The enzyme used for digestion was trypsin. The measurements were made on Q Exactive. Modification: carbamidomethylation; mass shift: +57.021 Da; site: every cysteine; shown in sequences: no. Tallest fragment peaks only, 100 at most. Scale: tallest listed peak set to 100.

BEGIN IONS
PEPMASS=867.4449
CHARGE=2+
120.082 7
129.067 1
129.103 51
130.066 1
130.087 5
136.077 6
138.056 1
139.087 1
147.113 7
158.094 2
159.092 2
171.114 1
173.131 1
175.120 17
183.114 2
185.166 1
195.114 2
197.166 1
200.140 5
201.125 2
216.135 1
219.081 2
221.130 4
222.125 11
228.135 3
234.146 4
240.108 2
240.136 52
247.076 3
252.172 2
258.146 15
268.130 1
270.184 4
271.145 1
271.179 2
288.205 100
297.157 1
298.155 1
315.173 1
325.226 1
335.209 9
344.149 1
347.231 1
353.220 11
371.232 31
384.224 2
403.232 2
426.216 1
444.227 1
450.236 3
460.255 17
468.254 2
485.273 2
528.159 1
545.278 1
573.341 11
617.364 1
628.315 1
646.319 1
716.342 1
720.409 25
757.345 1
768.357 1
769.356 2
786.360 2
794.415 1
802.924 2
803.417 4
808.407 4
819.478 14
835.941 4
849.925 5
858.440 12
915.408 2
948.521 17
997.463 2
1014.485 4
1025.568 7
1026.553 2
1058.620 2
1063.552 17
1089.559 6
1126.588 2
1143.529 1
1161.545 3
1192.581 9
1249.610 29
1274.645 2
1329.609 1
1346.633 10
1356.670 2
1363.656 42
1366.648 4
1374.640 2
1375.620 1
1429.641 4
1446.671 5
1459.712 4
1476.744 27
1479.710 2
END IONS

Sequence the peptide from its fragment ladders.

Converting the precursor at m/z 867.4449 (2+) to neutral mass gives 1732.875 Da.

y series from the C-terminal end, starting value H2O + H+ (19.018):
y1 175.120: +156.102 = R
y2 288.205: +113.085 = L/I
y3 403.232: +115.027 = D
y4 460.255: +57.023 = G
y5 573.341: +113.086 = L/I
y6 720.409: +147.068 = F
y7 819.478: +99.069 = V
y8 948.521: +129.043 = E
y9 1063.552: +115.031 = D
y10 1192.581: +129.029 = E
y11 1249.610: +57.029 = G
y12 1363.656: +114.046 = N
y13 1476.744: +113.088 = L/I
MH+ exceeds the last y ion by 257.14, corresponding to a gap that could be E + K, or R + T

We read the b series from the N-terminus, starting from a proton (1.007):
b2 258.146: +257.139 = a gap that could be E + K, or R + T
b3 371.232: +113.086 = L/I
b4 485.273: +114.041 = N
b ion 786.360: +301.087 = a gap that could be D + W
b ion 915.408: +129.048 = E
b ion 1014.485: +99.077 = V
b ion 1161.545: +147.060 = F
b ion 1274.645: +113.100 = L/I

From these steps alone: [257.139 Da]LNGEDEVFLGDLR. L stands for leucine or isoleucine, which have the same mass.

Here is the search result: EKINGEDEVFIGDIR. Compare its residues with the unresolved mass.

257.139 Da is EK, whose residues add up to 257.138.
Calculated mass 1732.863 Da; observed 1732.875 Da.

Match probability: 99%
Labelled peaks: 175.12 y1; 288.21 y2; 403.23 y3; 460.26 y4; 573.34 y5; 720.41 y6; 819.48 y7; 948.52 y8; 1063.55 y9; 1192.58 y10; 1249.61 y11; 1363.66 y12; 1476.74 y13; 802.92 y14++; 258.15 b2; 371.23 b3; 485.27 b4; 786.36 b7; 915.41 b8; 1014.49 b9; 1161.55 b10; 1274.65 b11; 1446.67 b13; 158.09 y1-NH3; 271.18 y2-NH3; 1346.63 y12-NH3; 1459.71 y13-NH3; 794.42 y14-NH3++; 240.14 b2-H2O; 353.22 b3-H2O; 468.25 b4-NH3; 768.36 b7-H2O; 997.46 b9-NH3; 1143.53 b10-H2O; 1429.64 b13-NH3; 858.44 parent-H2O++; 171.11 internal IG; 200.14 internal IN-CO; 228.14 internal IN; 344.15 internal DEV; 120.08 imm F